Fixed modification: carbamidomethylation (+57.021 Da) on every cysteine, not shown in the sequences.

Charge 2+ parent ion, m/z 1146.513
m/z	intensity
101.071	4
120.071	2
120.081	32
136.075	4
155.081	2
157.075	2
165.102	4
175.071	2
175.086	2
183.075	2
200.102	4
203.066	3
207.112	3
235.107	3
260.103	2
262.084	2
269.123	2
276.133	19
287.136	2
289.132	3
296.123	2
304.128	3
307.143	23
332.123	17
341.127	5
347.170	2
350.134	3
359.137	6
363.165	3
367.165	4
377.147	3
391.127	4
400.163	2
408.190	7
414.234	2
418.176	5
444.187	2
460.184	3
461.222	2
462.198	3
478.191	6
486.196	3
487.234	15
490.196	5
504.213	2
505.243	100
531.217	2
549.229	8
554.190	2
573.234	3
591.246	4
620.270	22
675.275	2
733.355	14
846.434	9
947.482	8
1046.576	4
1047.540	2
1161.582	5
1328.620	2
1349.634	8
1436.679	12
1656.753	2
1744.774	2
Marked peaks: 101.07 immonium Q | 120.08 immonium F | 136.08 immonium Y | 175.07 a(2) | 200.10 internal QA | 203.07 b(2) | 207.11 internal SF-CO | 235.11 internal SF | 262.08 internal TC | 269.12 internal QAS-H2O | 276.13 internal FQ | 287.14 internal QAS | 289.13 y(2)-H2O | 307.14 y(2) | 332.12 b(3)-H2O | 341.13 internal PTC-H2O | 347.17 internal FQA | 350.13 b(3) | 359.14 internal PTC | 363.17 internal SFQ | 391.13 internal SGMD | 408.19 y(3) | 460.18 b(4)-H2O | 478.19 b(4) | 487.23 y(4)-H2O | 505.24 y(4) | 531.22 b(5)-H2O | 549.23 b(5) | 620.27 y(5) | 675.28 b(7)-H2O | 733.36 y(6) | 846.43 y(7) | 947.48 y(8) | 1161.58 y(10) | 1349.63 y(12) | 1436.68 y(13) | 1656.75 y(15)
Candidate peptides:
- DSFQASGYSGMDVTLLDPTCK	0.99
Molecular formula: C97H150N24O36S2
Cleavages seen: 15 of 20
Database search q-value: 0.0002
Order taken from the database: D1-S2, G7-Y8, G10-M11, D12-V13, C20-K21

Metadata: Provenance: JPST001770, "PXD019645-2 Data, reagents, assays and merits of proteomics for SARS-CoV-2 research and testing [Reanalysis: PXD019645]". The protease used was trypsin. Data acquired on Orbitrap Fusion Lumos.